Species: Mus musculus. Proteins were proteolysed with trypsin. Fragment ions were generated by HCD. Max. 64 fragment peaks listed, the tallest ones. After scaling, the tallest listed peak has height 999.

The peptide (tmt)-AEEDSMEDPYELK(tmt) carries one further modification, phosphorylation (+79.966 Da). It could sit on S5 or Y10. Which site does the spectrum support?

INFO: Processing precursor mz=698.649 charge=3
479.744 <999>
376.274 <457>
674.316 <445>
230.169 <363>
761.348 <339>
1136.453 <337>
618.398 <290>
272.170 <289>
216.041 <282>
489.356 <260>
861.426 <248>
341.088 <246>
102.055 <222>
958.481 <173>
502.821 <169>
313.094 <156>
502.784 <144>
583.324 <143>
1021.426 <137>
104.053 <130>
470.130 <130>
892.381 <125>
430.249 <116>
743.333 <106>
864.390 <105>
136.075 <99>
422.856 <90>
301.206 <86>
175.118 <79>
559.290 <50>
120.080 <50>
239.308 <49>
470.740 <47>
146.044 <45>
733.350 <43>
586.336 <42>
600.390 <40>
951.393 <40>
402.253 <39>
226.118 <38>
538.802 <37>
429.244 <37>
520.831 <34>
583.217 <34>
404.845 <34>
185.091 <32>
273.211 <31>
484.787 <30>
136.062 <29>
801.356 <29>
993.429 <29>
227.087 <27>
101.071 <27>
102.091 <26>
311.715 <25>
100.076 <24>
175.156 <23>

The site is Y10, and the peptide is written (tmt)-AEEDSMEDPY(ph)ELK(tmt). Y10, not S5, is consistent with y5++ at 479.744, b5 at 761.348 and b8 at 1136.453.

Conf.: 99%
What each peak is:
imm. E	102.055
imm. M	104.053
imm. Y	136.075
imm. Y(ph)	216.041
cleaved tag	230.169
a1	273.211
b1	301.206
PY(ph)-CO internal	313.094
PY(ph) internal	341.088
y1	376.274
a2	402.253
b2	430.249
PY(ph)E internal	470.130
y5-H2O++	470.740
y5++	479.744
y2	489.356
b3	559.290
PY(ph)EL internal	583.217
y3-H2O	600.390
y3	618.398
b4	674.316
a5	733.350
b5-H2O	743.333
b5	761.348
y4	861.426
a6	864.390
b6	892.381
y5	958.481
a7	993.429
b7	1021.426
b8	1136.453